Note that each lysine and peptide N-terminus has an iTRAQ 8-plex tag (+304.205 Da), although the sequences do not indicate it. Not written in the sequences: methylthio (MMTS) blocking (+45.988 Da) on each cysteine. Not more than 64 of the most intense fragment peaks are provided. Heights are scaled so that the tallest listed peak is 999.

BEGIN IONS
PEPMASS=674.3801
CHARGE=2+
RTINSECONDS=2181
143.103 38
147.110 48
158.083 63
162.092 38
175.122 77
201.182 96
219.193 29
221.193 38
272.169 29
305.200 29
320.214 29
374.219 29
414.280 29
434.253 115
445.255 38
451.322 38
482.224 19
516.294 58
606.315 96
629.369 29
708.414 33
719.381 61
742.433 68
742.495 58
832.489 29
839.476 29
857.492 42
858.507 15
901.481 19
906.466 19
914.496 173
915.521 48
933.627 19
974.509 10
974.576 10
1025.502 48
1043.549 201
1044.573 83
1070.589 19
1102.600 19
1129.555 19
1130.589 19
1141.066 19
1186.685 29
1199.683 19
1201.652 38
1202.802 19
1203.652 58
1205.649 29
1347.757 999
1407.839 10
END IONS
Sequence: EGDLIAAQAR
Match confidence: 99%
Competing matches: -
Calculated monoisotopic mass: 1346.7461 Da | Precursor error: -0.3 ppm | Explained intensity: 56% | Bonds covered: 9 of 9 | Protein: Prelamin-A/C (LMNA, P02545) | Species: Homo sapiens
Peak labels: {"y1": 175.122, "y3": 374.219, "y4": 445.255, "y5": 516.294, "y6": 629.369, "y8": 857.492, "y9": 914.496, "b1": 434.253, "b3": 606.315, "b4": 719.381, "b5": 832.489, "b8": 1102.600, "y8-H2O": 839.476, "prec": 1347.757}

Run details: Species: Homo sapiens. Sample details: strain: Calu-3; material: cells. The peptides come from proteins digested with trypsin. MS used: TripleTOF 5600.